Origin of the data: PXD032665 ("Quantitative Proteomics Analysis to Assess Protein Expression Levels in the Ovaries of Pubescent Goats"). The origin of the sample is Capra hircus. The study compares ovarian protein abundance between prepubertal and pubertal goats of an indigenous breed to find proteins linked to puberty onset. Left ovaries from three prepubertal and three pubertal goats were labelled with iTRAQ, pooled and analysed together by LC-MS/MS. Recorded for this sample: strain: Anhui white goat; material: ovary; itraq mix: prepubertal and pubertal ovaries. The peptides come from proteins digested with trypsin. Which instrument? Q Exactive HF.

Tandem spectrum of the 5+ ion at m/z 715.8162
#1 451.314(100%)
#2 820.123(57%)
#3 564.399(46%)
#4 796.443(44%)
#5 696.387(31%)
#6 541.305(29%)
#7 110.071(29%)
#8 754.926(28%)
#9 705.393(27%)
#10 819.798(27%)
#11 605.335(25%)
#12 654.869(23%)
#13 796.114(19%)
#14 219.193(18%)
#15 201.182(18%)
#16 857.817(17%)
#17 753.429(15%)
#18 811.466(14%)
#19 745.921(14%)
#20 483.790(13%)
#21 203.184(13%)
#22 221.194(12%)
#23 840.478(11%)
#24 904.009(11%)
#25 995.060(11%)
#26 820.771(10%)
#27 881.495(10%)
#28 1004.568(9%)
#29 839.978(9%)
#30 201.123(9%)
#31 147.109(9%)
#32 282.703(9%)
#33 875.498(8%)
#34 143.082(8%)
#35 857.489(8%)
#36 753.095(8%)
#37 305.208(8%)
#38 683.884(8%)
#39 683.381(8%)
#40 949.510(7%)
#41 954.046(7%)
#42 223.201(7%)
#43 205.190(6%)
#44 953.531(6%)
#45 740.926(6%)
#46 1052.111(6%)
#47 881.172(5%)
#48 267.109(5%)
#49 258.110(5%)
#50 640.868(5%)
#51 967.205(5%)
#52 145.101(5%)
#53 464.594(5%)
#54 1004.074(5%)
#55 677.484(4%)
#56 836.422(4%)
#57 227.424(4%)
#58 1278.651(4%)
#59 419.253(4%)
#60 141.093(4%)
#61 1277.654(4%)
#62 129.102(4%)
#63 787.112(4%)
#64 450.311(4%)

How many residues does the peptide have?
Peptide length = 26 residues.

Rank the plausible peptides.
[+304.2054]-NK[+304.2054]DDQVTVIGAGVTLHEALAAADLLK[+304.2054] (prob. 0.99)

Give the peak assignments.
451.314	y1
564.399	y2
282.703	y2++
677.484	y3
419.253	b1
483.790	b3++
541.305	b4++
605.335	b5++
654.869	b6++
705.393	b7++
754.926	b8++
811.466	b9++
839.978	b10++
875.498	b11++
904.009	b12++
953.531	b13++
1004.074	b14++
753.095	b16+++
796.114	b17+++
819.798	b18+++
857.489	b19+++
881.172	b20+++
1004.568	b24+++
696.387	b7-H2O++
745.921	b8-H2O++
995.060	b14-H2O++
143.082	internal-AA
201.123	internal-VT
267.109	internal-HE
110.071	immonium H
753.429	b16+++ iso1
796.443	b17+++ iso1
840.478	b10++ iso1
857.817	b19+++ iso1